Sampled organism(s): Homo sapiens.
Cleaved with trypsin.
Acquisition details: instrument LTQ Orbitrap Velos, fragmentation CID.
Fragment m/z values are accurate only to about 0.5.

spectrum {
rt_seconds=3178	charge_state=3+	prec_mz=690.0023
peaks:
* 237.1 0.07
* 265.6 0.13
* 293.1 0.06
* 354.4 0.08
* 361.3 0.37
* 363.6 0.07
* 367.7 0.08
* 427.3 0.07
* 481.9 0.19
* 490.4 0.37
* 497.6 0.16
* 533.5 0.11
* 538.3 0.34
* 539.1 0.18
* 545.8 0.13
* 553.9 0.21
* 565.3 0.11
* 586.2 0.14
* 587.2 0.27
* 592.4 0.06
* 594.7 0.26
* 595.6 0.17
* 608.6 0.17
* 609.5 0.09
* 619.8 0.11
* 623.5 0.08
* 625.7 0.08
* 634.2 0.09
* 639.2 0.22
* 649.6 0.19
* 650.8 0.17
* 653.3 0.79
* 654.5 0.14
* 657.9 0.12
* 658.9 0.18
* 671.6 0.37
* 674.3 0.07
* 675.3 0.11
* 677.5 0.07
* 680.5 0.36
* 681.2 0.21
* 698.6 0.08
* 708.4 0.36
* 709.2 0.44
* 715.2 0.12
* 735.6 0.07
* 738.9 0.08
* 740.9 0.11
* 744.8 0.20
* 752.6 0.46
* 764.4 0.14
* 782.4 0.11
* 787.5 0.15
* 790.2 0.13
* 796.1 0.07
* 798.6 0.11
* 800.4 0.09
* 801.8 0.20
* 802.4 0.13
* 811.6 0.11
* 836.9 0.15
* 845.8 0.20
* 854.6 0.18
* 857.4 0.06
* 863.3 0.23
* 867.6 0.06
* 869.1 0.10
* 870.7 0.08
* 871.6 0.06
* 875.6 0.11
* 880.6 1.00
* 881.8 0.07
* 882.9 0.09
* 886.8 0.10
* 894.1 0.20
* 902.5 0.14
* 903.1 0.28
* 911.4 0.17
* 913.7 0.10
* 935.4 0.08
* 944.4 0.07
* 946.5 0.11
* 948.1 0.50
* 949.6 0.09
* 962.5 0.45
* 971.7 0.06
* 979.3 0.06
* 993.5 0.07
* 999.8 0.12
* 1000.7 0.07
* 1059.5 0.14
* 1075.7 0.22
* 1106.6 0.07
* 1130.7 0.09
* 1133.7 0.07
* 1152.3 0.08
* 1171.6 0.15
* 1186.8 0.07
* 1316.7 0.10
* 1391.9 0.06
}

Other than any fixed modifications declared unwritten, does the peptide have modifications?
No modifications to list.

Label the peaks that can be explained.
a2	237.1
y3	361.3
b9++	481.9
y4	490.4
y8++	497.6
b10++	538.3
y9++	553.9
y5	653.3
y5 isotope	654.5
b12++	658.9
y12-H2O++	671.6
y12++	680.5
b13++	708.4
b6	709.2
y13++	744.8
y6	752.6
b14++	790.2
y14++	801.8
b15++	854.6
b8	863.3
y7	880.6
y7 isotope	881.8
b16++	882.9
y16++	902.5
b9-H2O	944.4
b9	962.5
y8	993.5
b10	1075.7
y9	1106.6
b12	1316.7

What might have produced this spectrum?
{"TYSDNQPGVLIQVYEGER": "confident, 99%"}